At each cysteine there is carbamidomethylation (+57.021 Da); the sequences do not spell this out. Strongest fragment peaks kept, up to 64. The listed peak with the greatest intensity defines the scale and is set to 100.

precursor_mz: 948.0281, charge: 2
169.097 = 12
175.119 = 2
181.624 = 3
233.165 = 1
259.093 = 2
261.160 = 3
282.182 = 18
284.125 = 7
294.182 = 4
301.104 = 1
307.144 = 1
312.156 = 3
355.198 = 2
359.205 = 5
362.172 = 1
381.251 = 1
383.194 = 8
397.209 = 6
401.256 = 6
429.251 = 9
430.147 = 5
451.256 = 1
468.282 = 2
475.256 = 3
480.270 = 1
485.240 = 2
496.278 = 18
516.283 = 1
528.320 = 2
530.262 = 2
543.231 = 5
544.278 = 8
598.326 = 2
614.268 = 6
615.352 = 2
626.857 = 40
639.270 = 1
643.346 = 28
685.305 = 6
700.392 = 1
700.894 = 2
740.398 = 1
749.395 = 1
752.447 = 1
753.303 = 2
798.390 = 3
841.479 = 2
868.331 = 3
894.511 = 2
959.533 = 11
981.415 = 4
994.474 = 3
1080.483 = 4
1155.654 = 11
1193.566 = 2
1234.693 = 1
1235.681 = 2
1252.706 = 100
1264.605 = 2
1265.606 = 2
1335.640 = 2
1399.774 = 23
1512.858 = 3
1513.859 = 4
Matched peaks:
* 169.097 = internal PA
* 175.119 = y1
* 233.165 = internal LF-CO
* 261.160 = internal LF
* 282.182 = internal PAL
* 284.125 = internal DPA
* 294.182 = internal PPV
* 312.156 = b3
* 355.198 = a4
* 359.205 = y3
* 383.194 = b4
* 397.209 = internal DPAL
* 429.251 = internal PALF
* 468.282 = a5
* 480.270 = y9(2+)
* 496.278 = b5
* 615.352 = a6
* 626.857 = y12(2+)
* 643.346 = b6
* 700.392 = y13(2+)
* 700.894 = y13(2+) iso1
* 740.398 = b7
* 749.395 = y7
* 959.533 = y9
* 1155.654 = y11
* 1234.693 = y12-H2O
* 1235.681 = y12-NH3
* 1252.706 = y12
* 1399.774 = y13
* 1512.858 = y14
* 1513.859 = y14 iso1
Rank 1: VDPALFPPVPLFSGVPSR (confidence 0.99)
Mods: none | Formula: C91H139N21O23 | Error: +3.4 ppm | Bond coverage: 9 of 17 | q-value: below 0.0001 | Measured neutral mass: 1894.042 Da

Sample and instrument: In terms of species, the sample is from Cricetulus griseus. A non-antibody-producing CHO-K1GS cell line was grown in shake flasks to compare the proteome of exponential and stationary growth phases. Cells were harvested at 96 h (exponential, n = 4 flasks) and at 168 h (stationary, n = 4 flasks) after seeding. Proteolysis: trypsin. Recorded with HCD fragmentation (instrument: Orbitrap Eclipse).